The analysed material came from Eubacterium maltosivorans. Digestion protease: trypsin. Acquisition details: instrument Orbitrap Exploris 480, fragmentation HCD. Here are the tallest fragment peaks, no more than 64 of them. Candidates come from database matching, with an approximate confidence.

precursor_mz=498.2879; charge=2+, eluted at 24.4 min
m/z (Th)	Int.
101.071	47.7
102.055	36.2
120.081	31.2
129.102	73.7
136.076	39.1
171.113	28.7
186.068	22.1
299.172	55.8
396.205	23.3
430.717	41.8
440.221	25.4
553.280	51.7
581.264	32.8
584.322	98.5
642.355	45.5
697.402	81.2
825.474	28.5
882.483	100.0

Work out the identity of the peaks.
- y4, 584.32
- y5 +I, 697.40
- y6 +Q, 825.47
- y7 +G, 882.48
- b2 +IG, 171.11
- b3 +Q, 299.17
- imm. Q, 101.07
- imm. F, 120.08
- imm. Y, 136.08

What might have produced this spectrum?
IGQIFVYR
Match probability: 99%
Lower-ranked matches: n/a

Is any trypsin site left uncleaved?
No missed sites.

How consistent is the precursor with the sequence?
m/z (calc) = 498.2873; error = +1.3 ppm.